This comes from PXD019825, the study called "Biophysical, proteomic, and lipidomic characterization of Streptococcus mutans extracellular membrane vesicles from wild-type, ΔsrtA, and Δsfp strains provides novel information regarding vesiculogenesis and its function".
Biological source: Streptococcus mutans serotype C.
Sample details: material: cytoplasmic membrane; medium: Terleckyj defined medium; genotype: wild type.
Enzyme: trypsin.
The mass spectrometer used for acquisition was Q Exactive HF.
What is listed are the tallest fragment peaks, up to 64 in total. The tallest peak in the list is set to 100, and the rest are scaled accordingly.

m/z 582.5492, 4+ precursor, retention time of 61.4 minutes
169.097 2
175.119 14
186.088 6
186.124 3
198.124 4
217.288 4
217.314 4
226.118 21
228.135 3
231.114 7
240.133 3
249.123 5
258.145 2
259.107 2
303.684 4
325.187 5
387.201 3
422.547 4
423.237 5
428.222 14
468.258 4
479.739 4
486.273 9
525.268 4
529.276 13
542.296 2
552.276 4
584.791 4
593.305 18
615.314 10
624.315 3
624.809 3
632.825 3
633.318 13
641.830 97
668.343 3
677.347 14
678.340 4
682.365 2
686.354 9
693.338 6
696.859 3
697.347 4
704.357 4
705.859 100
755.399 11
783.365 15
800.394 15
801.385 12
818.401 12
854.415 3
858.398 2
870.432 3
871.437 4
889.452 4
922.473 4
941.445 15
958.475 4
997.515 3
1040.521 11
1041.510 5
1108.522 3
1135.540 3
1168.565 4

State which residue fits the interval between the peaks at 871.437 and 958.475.
A residue mass of 87.032, that of serine (S), matches the observed gap of 87.038.

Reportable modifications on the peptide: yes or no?
No, nothing to report.

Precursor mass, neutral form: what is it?
From (m/z − 1.00728) × 4 we get 2326.168 Da.

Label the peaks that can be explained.
169.097 (internal AP) | 175.119 (y1) | 186.088 (internal AN) | 198.124 (internal PQ-CO) | 226.118 (internal PQ) | 228.135 (internal QV) | 249.123 (a2) | 259.107 (b2-H2O) | 325.187 (internal PQV) | 387.201 (b3-H2O) | 423.237 (y3) | 428.222 (y10 3+) | 479.739 (y7 2+) | 486.273 (b4-H2O) | 529.276 (y8 2+) | 552.276 (y4) | 584.791 (y9-NH3 2+) | 593.305 (y9 2+) | 615.314 (b5-H2O) | 632.825 (y10-H2O 2+) | 633.318 (b5) | 641.830 (y10 2+) | 668.343 (y11-H2O 2+) | 677.347 (y11 2+) | 686.354 (b6-H2O) | 696.859 (y12-H2O 2+) | 697.347 (y12-NH3 2+) | 704.357 (b6) | 705.859 (y12 2+) | 755.399 (y13 2+) | 800.394 (b7-H2O) | 801.385 (b7-NH3) | 818.401 (b7) | 854.415 (y6-NH3) | 871.437 (y6) | 941.445 (y7-NH3) | 958.475 (y7) | 1040.521 (y8-NH3) | 1168.565 (y9-NH3)

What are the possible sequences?
EFKVEANVGAPQVSYRETFR, very strong